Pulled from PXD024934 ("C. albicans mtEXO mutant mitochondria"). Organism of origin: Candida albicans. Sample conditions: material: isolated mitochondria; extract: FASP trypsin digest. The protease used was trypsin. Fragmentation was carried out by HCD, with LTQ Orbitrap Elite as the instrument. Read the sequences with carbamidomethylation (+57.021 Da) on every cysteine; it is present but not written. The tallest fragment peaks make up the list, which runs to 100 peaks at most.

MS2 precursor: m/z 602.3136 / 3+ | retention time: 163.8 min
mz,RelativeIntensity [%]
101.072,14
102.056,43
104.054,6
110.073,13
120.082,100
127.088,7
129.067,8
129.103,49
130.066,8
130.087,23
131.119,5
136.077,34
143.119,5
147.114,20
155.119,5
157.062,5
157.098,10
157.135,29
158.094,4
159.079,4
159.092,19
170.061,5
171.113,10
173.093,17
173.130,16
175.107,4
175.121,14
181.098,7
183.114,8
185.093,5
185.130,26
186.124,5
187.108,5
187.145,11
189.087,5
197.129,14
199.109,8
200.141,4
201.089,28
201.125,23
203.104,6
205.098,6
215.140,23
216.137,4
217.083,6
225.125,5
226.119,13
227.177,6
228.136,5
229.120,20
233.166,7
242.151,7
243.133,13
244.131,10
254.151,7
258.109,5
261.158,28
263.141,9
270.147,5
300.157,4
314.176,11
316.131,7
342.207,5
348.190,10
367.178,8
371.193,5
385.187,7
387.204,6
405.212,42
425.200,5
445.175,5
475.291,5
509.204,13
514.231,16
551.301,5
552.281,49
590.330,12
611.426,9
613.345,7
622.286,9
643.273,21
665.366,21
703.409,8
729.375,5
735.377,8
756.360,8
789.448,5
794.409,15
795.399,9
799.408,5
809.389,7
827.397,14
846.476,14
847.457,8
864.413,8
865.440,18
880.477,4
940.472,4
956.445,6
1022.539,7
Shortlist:
  LAPTWEELAEIFGSNK (confident)
Calculated mass: 1803.9043 Da | Precursor error: +8.1 ppm | Protein match: protein disulfide-isomerase (PDI1, A0A1D8PR99) | Position in protein: 428-443 | Protein's organism: Candida albicans | Observed mass: 1803.919 Da
What each peak is: [(147.114, "y1"), (261.158, "y2"), (348.190, "y3"), (405.212, "y4"), (552.281, "y5"), (665.366, "y6"), (794.409, "y7"), (865.440, "y8"), (185.130, "b2"), (827.397, "b7"), (129.103, "y1-H2O"), (130.087, "y1-NH3"), (244.131, "y2-NH3"), (387.204, "y4-H2O"), (551.301, "b5-H2O"), (809.389, "b7-H2O"), (157.135, "a2"), (799.408, "a7"), (270.147, "int(APT)"), (367.178, "int(PTW-H2O)"), (385.187, "int(PTW)"), (445.175, "int(WEE)"), (514.231, "int(PTWE)"), (643.273, "int(PTWEE)"), (756.360, "int(PTWEEL)"), (102.056, "imm. E"), (120.082, "imm. F"), (159.092, "imm. W")]